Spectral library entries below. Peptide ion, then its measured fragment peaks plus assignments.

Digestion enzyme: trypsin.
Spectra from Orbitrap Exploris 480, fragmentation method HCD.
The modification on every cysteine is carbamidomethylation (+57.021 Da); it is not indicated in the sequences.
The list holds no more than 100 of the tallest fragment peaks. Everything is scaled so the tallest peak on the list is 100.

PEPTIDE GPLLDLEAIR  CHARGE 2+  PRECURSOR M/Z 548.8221
• 716.394 → 100 = y6;
• 829.477 → 88 = y7;
• 155.081 → 85 = b2;
• 141.102 → 84;
• 341.218 → 77;
• 187.108 → 56;
• 120.081 → 53;
• 268.165 → 52 = b3;
• 127.087 → 49 = a2;
• 169.097 → 48;
• 998.498 → 44;
• 942.562 → 41 = y8;
• 601.366 → 35 = y5;
• 911.466 → 34;
• 147.113 → 28;
• 738.890 → 26;
• 159.113 → 25;
• 488.285 → 23 = y4;
• 789.463 → 22;
• 129.102 → 21;
• 764.396 → 21;
• 175.119 → 19 = y1;
• 900.514 → 16;
• 635.359 → 15;
• 215.102 → 14;
• 240.170 → 14 = a3;
• 130.086 → 14;
• 353.255 → 13 = a4;
• 183.149 → 13;
• 464.189 → 12;
• 244.166 → 11;
• 277.119 → 11;
• 298.141 → 11;
• 774.404 → 10;
• 246.181 → 10;
• 1118.523 → 10;
• 544.345 → 10;
• 157.133 → 9;
• 136.076 → 9;
• 110.071 → 9;
• 227.102 → 9;
• 820.355 → 9;
• 199.107 → 9;
• 918.503 → 9;
• 207.113 → 8;
• 187.141 → 8;
• 1013.607 → 8;
• 359.234 → 8;
• 249.123 → 8;
• 559.763 → 7;
• 102.055 → 7 = imm. E;
• 632.852 → 7;
• 1004.474 → 7;
• 316.159 → 7;
• 1102.627 → 7;
• 577.274 → 7;
• 211.144 → 7;
• 785.485 → 7;
• 381.250 → 7 = b4;
• 1031.582 → 7;
• 199.181 → 6;
• 579.324 → 6;
• 124.039 → 6;
• 520.315 → 5 = y9^2+;
• 665.363 → 5;
• 690.370 → 5;
• 473.306 → 5;
• 496.273 → 5 = b5;
• 674.330 → 5;
• 424.185 → 5;
• 101.071 → 5;
• 730.874 → 5;
• 540.265 → 5;
• 235.107 → 4;
• 933.454 → 4;
• 980.493 → 4;
• 185.129 → 4;
• 657.429 → 4;
• 288.204 → 4 = y2;
• 436.193 → 4;
• 245.129 → 4;
• 818.378 → 4;
• 185.166 → 4;
• 616.311 → 4;
• 197.129 → 4;
• 201.124 → 4;
• 395.234 → 3;
• 494.728 → 3;
• 316.641 → 3;
• 595.272 → 3;
• 364.152 → 3;
• 200.139 → 3;
• 768.459 → 3;
• 250.155 → 3 = b3-H2O;
• 586.782 → 3;
• 323.209 → 3;
• 641.313 → 3;
• 169.134 → 3;
• 336.228 → 3;
• 215.140 → 3
Reliability: firm

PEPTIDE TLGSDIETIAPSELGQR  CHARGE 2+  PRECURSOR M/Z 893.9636
• 857.446 → 100 = y8;
• 786.409 → 97 = y7;
• 1071.581 → 45 = y10;
• 1200.622 → 42 = y11;
• 708.390 → 38;
• 970.529 → 31 = y9;
• 187.144 → 27 = a2;
• 871.457 → 20;
• 215.138 → 18 = b2;
• 474.218 → 16 = b5;
• 698.332 → 16 = b7-H2O;
• 136.075 → 15;
• 446.226 → 15;
• 799.374 → 13 = b8-H2O;
• 837.399 → 12;
• 456.208 → 12 = b5-H2O;
• 569.294 → 12 = b6-H2O;
• 1207.614 → 11;
• 1313.717 → 11 = y12;
• 984.526 → 11;
• 201.087 → 10;
• 173.092 → 10;
• 781.365 → 9;
• 872.446 → 9;
• 129.102 → 9;
• 817.384 → 9 = b8;
• 764.414 → 9;
• 1572.762 → 9 = y15;
• 147.112 → 9;
• 1115.556 → 8;
• 716.339 → 8 = b7;
• 352.157 → 8;
• 175.118 → 8 = y1;
• 1314.669 → 8;
• 185.163 → 8;
• 373.168 → 7 = internal LGSD;
• 473.277 → 7 = y4;
• 1244.602 → 7;
• 859.429 → 7;
• 1321.647 → 7;
• 570.281 → 7;
• 1428.712 → 7 = y13;
• 885.426 → 7 = p-NH3^2+;
• 1080.437 → 7;
• 1202.605 → 7;
• 1429.695 → 7;
• 983.481 → 7 = b10-H2O;
• 559.299 → 7;
• 769.368 → 6 = y7-NH3;
• 805.396 → 6;
• 272.159 → 6 = b3;
• 1372.658 → 6;
• 788.402 → 6;
• 912.453 → 6 = b9-H2O;
• 580.304 → 6;
• 226.117 → 6;
• 689.356 → 5 = y6;
• 1187.584 → 5;
• 587.298 → 5 = b6;
• 324.165 → 5;
• 438.192 → 5;
• 1186.596 → 5;
• 1183.605 → 5 = y11-NH3;
• 1245.583 → 5;
• 693.386 → 5;
• 130.086 → 5;
• 1073.556 → 5;
• 1016.479 → 5;
• 447.220 → 4;
• 359.188 → 4 = b4;
• 1388.670 → 4;
• 360.197 → 4 = y3;
• 260.194 → 4;
• 603.258 → 4;
• 1208.598 → 4;
• 541.296 → 4;
• 1260.590 → 4;
• 1287.660 → 4;
• 1036.477 → 4;
• 902.448 → 4;
• 585.242 → 4;
• 575.290 → 4;
• 502.211 → 4;
• 783.409 → 4;
• 866.428 → 4;
• 717.333 → 4;
• 1182.594 → 4 = y11-H2O;
• 560.799 → 3;
• 155.081 → 3;
• 416.154 → 3;
• 1511.639 → 3;
• 120.080 → 3;
• 1149.564 → 3;
• 357.178 → 3;
• 991.552 → 3;
• 1340.571 → 3;
• 830.404 → 3;
• 110.071 → 3;
• 229.117 → 3 = internal DI;
• 1197.407 → 3
Reliability: firm

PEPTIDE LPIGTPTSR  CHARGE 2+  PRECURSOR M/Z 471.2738
• 618.319 → 100 = y6;
• 272.171 → 78;
• 183.149 → 64 = a2;
• 731.403 → 62 = y7;
• 211.144 → 49 = b2;
• 414.732 → 42 = y8^2+;
• 460.251 → 27 = y4;
• 159.092 → 27;
• 685.362 → 22;
• 828.457 → 20 = y8;
• 489.240 → 17;
• 627.342 → 15;
• 361.182 → 11;
• 175.119 → 10 = y1;
• 228.134 → 8;
• 571.317 → 8;
• 240.134 → 8;
• 136.076 → 8;
• 561.297 → 8 = y5;
• 458.235 → 7;
• 626.344 → 6;
• 829.471 → 6;
• 405.727 → 6 = y8-H2O^2+;
• 530.290 → 6;
• 110.071 → 6;
• 232.141 → 6;
• 369.214 → 6 = internal PIGT;
• 600.308 → 6 = y6-H2O;
• 737.348 → 6;
• 675.322 → 5;
• 171.114 → 5 = internal IG;
• 129.102 → 5;
• 719.353 → 5;
• 101.071 → 5;
• 843.504 → 5;
• 741.400 → 5;
• 742.461 → 4;
• 120.081 → 4;
• 268.164 → 4 = internal PIG;
• 452.188 → 4;
• 130.065 → 4;
• 324.229 → 4 = b3;
• 170.060 → 4;
• 187.087 → 4;
• 665.335 → 4;
• 133.061 → 4;
• 200.139 → 4;
• 201.123 → 4;
• 354.175 → 3;
• 668.338 → 3;
• 129.066 → 3;
• 173.129 → 3;
• 713.391 → 3 = y7-H2O;
• 484.288 → 3;
• 235.144 → 3;
• 147.113 → 3;
• 529.289 → 3;
• 209.104 → 3;
• 381.252 → 3 = b4;
• 440.249 → 3;
• 269.125 → 3;
• 387.199 → 3;
• 565.272 → 3;
• 372.188 → 3;
• 847.407 → 2;
• 450.234 → 2;
• 158.093 → 2 = y1-NH3;
• 200.103 → 2;
• 648.312 → 2;
• 443.226 → 2 = y4-NH3;
• 249.160 → 2;
• 643.393 → 2;
• 746.366 → 2;
• 155.082 → 2;
• 814.409 → 2;
• 326.142 → 2;
• 738.361 → 2;
• 169.061 → 2;
• 246.154 → 2;
• 314.181 → 2;
• 186.087 → 2;
• 355.160 → 2;
• 485.280 → 2;
• 351.202 → 2;
• 112.086 → 2 = imm. R-NH3;
• 145.061 → 2;
• 197.129 → 2;
• 787.359 → 2;
• 183.116 → 2;
• 159.076 → 2 = internal GT;
• 457.277 → 2;
• 187.145 → 2;
• 159.107 → 2;
• 337.152 → 2;
• 482.294 → 2 = b5;
• 678.363 → 2;
• 408.195 → 2;
• 244.166 → 2;
• 341.217 → 2;
• 960.495 → 2
Reliability: firm

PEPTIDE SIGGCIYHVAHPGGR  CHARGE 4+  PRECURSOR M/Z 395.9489
• 173.128 → 100 = a2;
• 473.284 → 49;
• 386.215 → 38 = y4;
• 110.071 → 29 = imm. H;
• 363.716 → 27;
• 120.081 → 25;
• 175.119 → 23 = y1;
• 509.246 → 22;
• 679.356 → 21;
• 402.246 → 21;
• 275.081 → 19 = internal GGC;
• 289.162 → 17 = y3;
• 133.043 → 16 = imm. C(cam);
• 318.148 → 15;
• 643.394 → 15;
• 193.611 → 15 = y4^2+;
• 594.312 → 15 = y6;
• 653.374 → 15;
• 531.287 → 14;
• 201.123 → 14 = b2;
• 693.379 → 14 = y7;
• 288.203 → 14;
• 205.064 → 14;
• 586.367 → 13;
• 157.133 → 13;
• 102.055 → 13;
• 143.118 → 12;
• 136.076 → 12 = imm. Y;
• 171.113 → 11;
• 678.359 → 11;
• 129.102 → 11;
• 660.345 → 11;
• 233.164 → 10;
• 387.214 → 9;
• 536.258 → 9;
• 415.724 → 9 = y8^2+;
• 497.256 → 9 = y9^2+;
• 550.319 → 8;
• 301.128 → 8;
• 240.098 → 8;
• 518.312 → 7;
• 147.113 → 7;
• 129.066 → 7;
• 622.328 → 7;
• 858.397 → 6;
• 523.275 → 6 = y5;
• 655.368 → 6;
• 132.077 → 6;
• 297.157 → 6 = b4-H2O;
• 226.119 → 6;
• 115.050 → 6;
• 538.272 → 5;
• 254.149 → 5;
• 128.107 → 5;
• 177.070 → 5;
• 183.113 → 5 = b2-H2O;
• 155.118 → 5;
• 565.307 → 5;
• 290.156 → 5;
• 419.243 → 5;
• 492.259 → 5;
• 228.135 → 4 = internal IGG;
• 478.744 → 4;
• 226.155 → 4;
• 414.216 → 4 = internal IYH;
• 185.129 → 4;
• 237.134 → 4;
• 200.139 → 4;
• 235.108 → 4;
• 691.350 → 4;
• 199.180 → 4;
• 207.113 → 4;
• 535.756 → 4;
• 385.223 → 4;
• 158.093 → 4 = y1-NH3;
• 246.127 → 4;
• 619.302 → 4;
• 549.317 → 3;
• 173.091 → 3;
• 212.104 → 3 = internal PGG;
• 439.160 → 3;
• 229.119 → 3;
• 247.086 → 3;
• 272.170 → 3;
• 400.202 → 3 = internal YHV;
• 342.144 → 3;
• 577.320 → 3;
• 269.160 → 3;
• 130.087 → 3;
• 373.217 → 3;
• 563.330 → 3;
• 830.437 → 3 = y8;
• 101.071 → 3;
• 185.165 → 3;
• 159.092 → 3;
• 273.133 → 3;
• 498.239 → 3;
• 503.295 → 3;
• 387.705 → 3;
• 478.242 → 3
Reliability: firm

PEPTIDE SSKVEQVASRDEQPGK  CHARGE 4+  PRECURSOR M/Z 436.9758
• 494.245 → 100 = y9^2+;
• 129.102 → 95 = y1-H2O;
• 301.188 → 60 = y3;
• 659.335 → 34 = b6;
• 210.951 → 32;
• 212.948 → 32;
• 687.304 → 31;
• 543.782 → 30 = y10^2+;
• 458.727 → 29 = y8^2+;
• 102.055 → 29 = imm. E;
• 147.077 → 28 = a2;
• 342.905 → 26;
• 531.278 → 23 = b5;
• 101.071 → 22 = imm. Q;
• 324.914 → 22;
• 786.370 → 21;
• 110.071 → 21;
• 360.911 → 19;
• 471.253 → 19;
• 371.239 → 18;
• 322.916 → 18;
• 130.086 → 18 = y1-NH3;
• 216.134 → 17 = internal SK;
• 147.113 → 16 = y1;
• 548.300 → 15;
• 129.067 → 14;
• 384.223 → 13 = b4-H2O;
• 544.277 → 13;
• 175.073 → 12 = b2;
• 513.264 → 12 = b5-H2O;
• 515.748 → 12;
• 721.881 → 11;
• 1304.853 → 11;
• 330.668 → 10;
• 204.135 → 10 = y2;
• 116.263 → 9;
• 106.899 → 9;
• 135.465 → 9
Reliability: firm